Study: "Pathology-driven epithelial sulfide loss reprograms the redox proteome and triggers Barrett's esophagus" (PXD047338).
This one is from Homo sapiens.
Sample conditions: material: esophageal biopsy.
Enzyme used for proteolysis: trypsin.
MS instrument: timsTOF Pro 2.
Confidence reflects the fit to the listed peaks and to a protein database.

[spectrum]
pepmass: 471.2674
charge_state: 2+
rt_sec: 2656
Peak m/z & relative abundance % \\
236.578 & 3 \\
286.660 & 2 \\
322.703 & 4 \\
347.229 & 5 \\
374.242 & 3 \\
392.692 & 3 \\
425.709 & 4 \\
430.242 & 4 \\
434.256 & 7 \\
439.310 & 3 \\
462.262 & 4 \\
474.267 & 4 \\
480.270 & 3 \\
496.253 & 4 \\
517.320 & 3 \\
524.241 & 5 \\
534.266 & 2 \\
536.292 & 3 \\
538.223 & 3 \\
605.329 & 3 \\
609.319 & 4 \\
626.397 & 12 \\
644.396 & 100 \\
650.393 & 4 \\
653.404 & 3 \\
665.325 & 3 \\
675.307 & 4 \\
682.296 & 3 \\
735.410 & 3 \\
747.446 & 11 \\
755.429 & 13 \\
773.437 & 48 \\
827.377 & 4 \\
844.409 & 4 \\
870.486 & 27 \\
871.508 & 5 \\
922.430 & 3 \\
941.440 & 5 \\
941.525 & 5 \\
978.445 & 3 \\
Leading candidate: APEPLSSLK
ID confidence: secure, 99%
Mods: none | Chemical formula: C42H72N10O14 | Calculated monoisotopic mass: 940.5229 Da | Mass error: -2.9 ppm | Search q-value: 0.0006 | Observed mass: 940.520 Da | Residues the ladder does not order: P4-L5, S7-K9
Assignments: 347.23 = y3; 434.26 = y4; 644.40 = y6; 322.70 = y6(2+); 773.44 = y7; 870.49 = y8; 626.40 = y6-H2O; 755.43 = y7-H2O; 462.26 = precursor-H2O(2+); 941.53 = precursor